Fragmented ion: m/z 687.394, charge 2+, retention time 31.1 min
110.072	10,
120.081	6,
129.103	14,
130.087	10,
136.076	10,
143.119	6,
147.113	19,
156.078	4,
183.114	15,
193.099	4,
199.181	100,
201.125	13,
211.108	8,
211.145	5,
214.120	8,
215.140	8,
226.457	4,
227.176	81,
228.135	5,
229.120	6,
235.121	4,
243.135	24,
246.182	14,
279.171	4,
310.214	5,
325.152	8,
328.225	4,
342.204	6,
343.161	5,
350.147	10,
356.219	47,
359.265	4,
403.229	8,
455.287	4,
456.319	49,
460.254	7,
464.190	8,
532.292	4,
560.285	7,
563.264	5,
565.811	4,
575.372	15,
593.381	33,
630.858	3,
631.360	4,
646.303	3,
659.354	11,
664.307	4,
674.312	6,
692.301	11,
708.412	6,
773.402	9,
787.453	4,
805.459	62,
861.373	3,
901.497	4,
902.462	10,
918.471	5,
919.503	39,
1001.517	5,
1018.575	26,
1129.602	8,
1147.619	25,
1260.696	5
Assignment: ILEVNPDHPIVK [secure, 99%]
Chemical formula: C63H104N16O18
Monoisotopic mass: 1372.7715 Da
Share of listed intensity explained: 84%
Cleavages seen: 11 of 11
Order not fixed by the main ion series: none
Matched peaks:
m/z 110.072: imm. H
m/z 129.103: y1-H2O+
m/z 130.087: y1-NH3+
m/z 147.113: y1+
m/z 199.181: a2+
m/z 201.125: int(EV-CO)
m/z 211.108: int(EV-H2O)
m/z 211.145: int(PI)
m/z 214.120: int(VN)
m/z 215.140: int(LE-CO)
m/z 227.176: b2+
m/z 229.120: int(EV)
m/z 235.121: int(HP)
m/z 243.135: int(LE)
m/z 246.182: y2+
m/z 310.214: int(PIV)
m/z 325.152: int(EVN-H2O)
m/z 328.225: a3+
m/z 342.204: int(LEV)
m/z 343.161: int(EVN)
m/z 350.147: int(PDH)
m/z 356.219: b3+
m/z 359.265: y3+
m/z 403.229: y7++
m/z 455.287: b4+
m/z 456.319: y4+
m/z 460.254: y8++
m/z 464.190: int(NPDH)
m/z 560.285: int(PDHPI)
m/z 593.381: y5+
m/z 630.858: y11++
m/z 631.360: y11++ 13C
m/z 659.354: int(PDHPIV)
m/z 708.412: y6+
m/z 787.453: y7-H2O+
m/z 805.459: y7+
m/z 901.497: y8-H2O+
m/z 918.471: b8+
m/z 919.503: y8+
m/z 1018.575: y9+
m/z 1129.602: y10-H2O+
m/z 1147.619: y10+
m/z 1260.696: y11+

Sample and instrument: Protease used: trypsin. Fragmentation by HCD.